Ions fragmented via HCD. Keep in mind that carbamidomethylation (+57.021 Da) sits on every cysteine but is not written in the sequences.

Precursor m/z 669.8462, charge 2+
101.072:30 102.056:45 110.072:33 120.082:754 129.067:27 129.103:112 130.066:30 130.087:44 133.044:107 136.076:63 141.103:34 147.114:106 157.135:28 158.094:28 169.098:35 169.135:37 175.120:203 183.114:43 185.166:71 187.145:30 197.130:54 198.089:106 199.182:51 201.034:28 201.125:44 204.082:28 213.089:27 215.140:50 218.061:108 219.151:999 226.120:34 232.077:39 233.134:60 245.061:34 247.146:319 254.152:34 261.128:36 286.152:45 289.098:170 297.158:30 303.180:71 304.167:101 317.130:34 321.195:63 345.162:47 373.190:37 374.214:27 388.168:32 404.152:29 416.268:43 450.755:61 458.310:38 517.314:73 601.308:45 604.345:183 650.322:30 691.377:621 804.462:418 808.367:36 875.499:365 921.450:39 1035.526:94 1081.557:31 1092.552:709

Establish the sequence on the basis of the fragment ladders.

The precursor m/z of 669.8462 at charge 2+ translates to a neutral mass of 1337.678 Da.

From the C-terminus, the y series, with water plus one proton (19.018) as its origin:
y1 175.120: +156.102 = R
y2 303.180: +128.060 = Q
y3 416.268: +113.088 = L/I
y4 517.314: +101.046 = T
y5 604.345: +87.031 = S
y6 691.377: +87.032 = S
y7 804.462: +113.085 = L/I
y8 875.499: +71.037 = A
y9 1035.526: +160.027 = C(+57.02)
y10 1092.552: +57.026 = G
What remains between the final y ion and the whole peptide (MH+)? 246.13 = possibly F + V (order not shown)

b series, reading in from the N-terminus, initial value a proton (1.007):
b2 247.146: +246.139 = possibly F + V (order not shown)
b3 304.167: +57.021 = G

These singly charged ions give only part of the sequence: {246.139}GCALSSTLQR. Leu and Ile weigh the same, so both are written L.

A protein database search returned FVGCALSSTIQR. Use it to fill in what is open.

246.139 Da is FV, whose residues add up to 246.137.
The peptide's calculated mass is 1337.676 Da.

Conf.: strong, 90%
Fragment annotation: 101.072 (Q immonium), 120.082 (F immonium), 133.044 (C(cam) immonium), 158.094 (y1-17), 175.120 (y1), 183.114 (internal-LS-18), 187.145 (internal-TI-28), 197.130 (internal-TI-18), 201.125 (internal-LS), 204.082 (internal-CA-28), 215.140 (internal-TI), 218.061 (internal-GC), 219.151 (a2), 232.077 (internal-CA), 247.146 (b2), 289.098 (internal-GCA), 303.180 (y2), 304.167 (b3), 317.130 (internal-VGC), 345.162 (internal-CAL), 388.168 (internal-VGCA), 416.268 (y3), 517.314 (y4), 604.345 (y5), 691.377 (y6), 804.462 (y7), 875.499 (y8), 1035.526 (y9), 1092.552 (y10)